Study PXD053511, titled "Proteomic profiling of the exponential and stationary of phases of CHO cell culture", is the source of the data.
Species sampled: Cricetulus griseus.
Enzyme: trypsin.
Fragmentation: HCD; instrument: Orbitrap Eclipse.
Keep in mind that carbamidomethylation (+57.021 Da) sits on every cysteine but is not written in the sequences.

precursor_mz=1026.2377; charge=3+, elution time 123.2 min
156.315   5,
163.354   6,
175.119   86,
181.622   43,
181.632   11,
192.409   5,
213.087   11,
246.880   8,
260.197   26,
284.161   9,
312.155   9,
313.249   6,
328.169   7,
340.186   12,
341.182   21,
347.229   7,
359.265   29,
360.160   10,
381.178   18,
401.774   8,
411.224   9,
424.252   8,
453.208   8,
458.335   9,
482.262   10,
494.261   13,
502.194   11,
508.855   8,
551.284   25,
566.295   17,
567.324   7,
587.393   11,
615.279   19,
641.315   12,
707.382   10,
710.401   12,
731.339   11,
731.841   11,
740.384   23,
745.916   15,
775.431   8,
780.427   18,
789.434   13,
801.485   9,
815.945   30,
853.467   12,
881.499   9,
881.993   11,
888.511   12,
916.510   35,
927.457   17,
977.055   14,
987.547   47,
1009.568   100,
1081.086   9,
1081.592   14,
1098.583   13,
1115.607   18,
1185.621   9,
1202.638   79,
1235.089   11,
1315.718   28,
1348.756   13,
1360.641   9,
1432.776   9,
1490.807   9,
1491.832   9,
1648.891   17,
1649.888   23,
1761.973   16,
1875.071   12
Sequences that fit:
1. S(fo)PVSIEVLRPLEAASAILSQADSQQVVLK	0.70
2. (fo)-SPVSIEVLRPLEAASAILSQADSQQVVLK	0.15
The fragments leave the site open.
From protein: Guanine nucleotide-binding protein-like 3 (Gnl3, A0A3L7GUZ0)
Residues: 319-347
Precursor neutral mass: 3075.691 Da
Peaks accounted for, taking the likeliest candidate: 260.197 (y2), 359.265 (y3), 458.335 (y4), 801.485 (y7), 916.510 (y8), 987.547 (y9), 1115.607 (y10), 1202.638 (y11), 1315.718 (y12), 213.087 (b2), 312.155 (b3), 641.315 (b6), 740.384 (b7), 853.467 (b8), 1009.568 (b9), 1348.756 (b12), 710.401 (b13^2), 745.916 (b14^2), 789.434 (b15^2), 1648.891 (b16), 1761.973 (b17), 881.499 (b17^2), 1875.071 (b18), 1098.583 (y10-NH3), 1185.621 (y11-NH3), 381.178 (b4-H2O), 494.261 (b5-H2O), 780.427 (b15-H2O^2), 815.945 (b16-H2O^2), 284.161 (a3), 340.186 (PLE internal), 411.224 (PLEA internal), 482.262 (PLEAA internal), 1649.888 (b16 13C)